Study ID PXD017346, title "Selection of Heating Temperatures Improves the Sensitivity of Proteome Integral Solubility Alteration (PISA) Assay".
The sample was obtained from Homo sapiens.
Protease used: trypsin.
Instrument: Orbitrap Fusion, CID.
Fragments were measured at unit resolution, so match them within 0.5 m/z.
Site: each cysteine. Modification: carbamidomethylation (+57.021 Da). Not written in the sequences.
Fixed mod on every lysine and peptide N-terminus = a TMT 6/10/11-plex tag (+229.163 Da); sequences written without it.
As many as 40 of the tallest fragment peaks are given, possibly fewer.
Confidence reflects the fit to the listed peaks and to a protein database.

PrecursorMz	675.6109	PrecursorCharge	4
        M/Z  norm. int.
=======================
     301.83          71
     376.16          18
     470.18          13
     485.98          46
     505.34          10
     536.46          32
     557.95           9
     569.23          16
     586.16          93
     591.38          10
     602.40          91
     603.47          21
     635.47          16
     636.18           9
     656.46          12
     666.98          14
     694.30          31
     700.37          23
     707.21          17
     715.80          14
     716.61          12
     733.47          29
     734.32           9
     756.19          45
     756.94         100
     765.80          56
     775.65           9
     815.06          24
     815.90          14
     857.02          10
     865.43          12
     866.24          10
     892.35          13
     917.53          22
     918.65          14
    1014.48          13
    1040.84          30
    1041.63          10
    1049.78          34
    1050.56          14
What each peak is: 376.16: y1 +K, 505.34: y2 +E, 602.40: y3 +P, 301.83: y3 2+, 485.98: y7 2+, 536.46: y8 2+ +T, 586.16: y9 2+ +V, 635.47: y10 2+ +V, 892.35: y15 2+, 733.47: b5, 917.53: b7 +PS, 1014.48: b8 +P, 715.80: b12 2+, 765.80: b13 2+ +V, 815.06: b14 2+ +V, 865.43: b15 2+ +T, 1049.78: b19 2+, 1040.84: b19-H2O 2+, 656.46: y4-NH3 or b11-H2O 2+, 603.47: y3 M+1, 734.32: b5 M+1, 918.65: b7 M+1
First choice: YGPGEPSPVSETVVTPEAAPEK
Confidence in the match: fairly high, 90%
Modifications: only the fixed ones
Molecular formula: C115[13C]8H193N25[15N]2O40
Cleavages seen: 10 of 21
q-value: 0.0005
Organism: Homo sapiens
Order not fixed by the main ion series: Y1-E5, P6-S7, V9-T12, P16-A19